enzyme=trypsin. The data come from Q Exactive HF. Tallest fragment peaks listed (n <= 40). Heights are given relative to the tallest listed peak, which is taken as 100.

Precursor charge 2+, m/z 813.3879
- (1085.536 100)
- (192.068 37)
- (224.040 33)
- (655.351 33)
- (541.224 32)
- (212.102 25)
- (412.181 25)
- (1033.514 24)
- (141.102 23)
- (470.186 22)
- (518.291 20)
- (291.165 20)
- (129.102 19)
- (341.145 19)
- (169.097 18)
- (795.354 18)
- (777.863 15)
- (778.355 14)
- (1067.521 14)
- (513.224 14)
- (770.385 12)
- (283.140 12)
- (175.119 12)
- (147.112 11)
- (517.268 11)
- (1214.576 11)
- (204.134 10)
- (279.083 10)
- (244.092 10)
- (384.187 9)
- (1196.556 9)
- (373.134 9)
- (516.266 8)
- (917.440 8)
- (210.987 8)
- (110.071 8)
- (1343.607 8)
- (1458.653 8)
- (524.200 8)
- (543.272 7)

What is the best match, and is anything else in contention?
* APNEEPAFDHGGISGK	strong

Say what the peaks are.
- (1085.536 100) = y11
- (192.068 37) = ?
- (224.040 33) = ?
- (655.351 33) = y7
- (541.224 32) = b5
- (212.102 25) = internal PN
- (412.181 25) = b4
- (1033.514 24) = ?
- (141.102 23) = a2
- (470.186 22) = internal PNEE
- (518.291 20) = y6
- (291.165 20) = y3
- (129.102 19) = y1-H2O
- (341.145 19) = internal PNE
- (169.097 18) = b2
- (795.354 18) = ?
- (777.863 15) = y15++
- (778.355 14) = ?
- (1067.521 14) = y11-H2O
- (513.224 14) = ?
- (770.385 12) = y8
- (283.140 12) = b3
- (175.119 12) = ?
- (147.112 11) = y1
- (517.268 11) = ?
- (1214.576 11) = y12
- (204.134 10) = y2
- (279.083 10) = ?
- (244.092 10) = internal NE
- (384.187 9) = a4
- (1196.556 9) = y12-H2O
- (373.134 9) = internal NEE
- (516.266 8) = ?
- (917.440 8) = y9
- (210.987 8) = ?
- (110.071 8) = imm H
- (1343.607 8) = y13
- (1458.653 8) = ?
- (524.200 8) = b5-NH3
- (543.272 7) = y11++

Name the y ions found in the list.
y1, y2, y3, y6, y7, y8, y9, y11, y12, y13 and y15.

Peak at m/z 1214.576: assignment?
m/z 1214.576, ion y12, the last 12 residues (EPAFDHGGISGK), charge 1+.

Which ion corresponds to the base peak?
m/z 1085.536, ion y11, the last 11 residues (PAFDHGGISGK), charge 1+.

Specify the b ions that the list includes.
b2, b3, b4 and b5.